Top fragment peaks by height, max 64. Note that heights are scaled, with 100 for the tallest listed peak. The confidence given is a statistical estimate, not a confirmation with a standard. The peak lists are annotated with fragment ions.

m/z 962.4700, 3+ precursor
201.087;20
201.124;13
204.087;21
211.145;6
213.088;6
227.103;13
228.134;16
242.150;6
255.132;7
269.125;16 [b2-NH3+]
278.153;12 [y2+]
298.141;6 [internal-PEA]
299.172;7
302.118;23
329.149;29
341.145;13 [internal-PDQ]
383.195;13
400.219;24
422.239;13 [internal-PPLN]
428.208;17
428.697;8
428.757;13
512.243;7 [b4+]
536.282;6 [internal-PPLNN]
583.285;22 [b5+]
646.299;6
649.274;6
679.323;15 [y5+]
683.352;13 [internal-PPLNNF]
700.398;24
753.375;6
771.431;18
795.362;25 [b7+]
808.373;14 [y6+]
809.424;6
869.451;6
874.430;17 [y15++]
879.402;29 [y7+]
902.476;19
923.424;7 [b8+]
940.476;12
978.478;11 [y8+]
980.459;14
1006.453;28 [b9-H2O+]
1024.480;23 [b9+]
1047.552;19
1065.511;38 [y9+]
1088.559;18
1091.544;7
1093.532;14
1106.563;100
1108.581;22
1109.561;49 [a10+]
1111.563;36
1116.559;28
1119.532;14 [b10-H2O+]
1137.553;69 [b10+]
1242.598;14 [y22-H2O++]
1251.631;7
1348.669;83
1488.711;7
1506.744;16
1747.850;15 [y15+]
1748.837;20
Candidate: ERPEAPDQTLPPLNNFSVAEC[+57.0215]QLMK at M+1
Estimated confidence: 90%
Elemental formula: C124H198N34O41S2
Calculated monoisotopic mass: 2883.3895 Da
Matched intensity: 39%
Protein match: RAC-beta serine/threonine-protein kinase (AKT2, P31751)
Position in protein: 40-64

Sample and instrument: The origin of the sample is Homo sapiens. Sample details: material: eutopic endometrial stromal cells; method: SILAC spike-in standard, Q Exactive LC-MS/MS. Enzyme used for proteolysis: trypsin. Method used for fragmentation: HCD.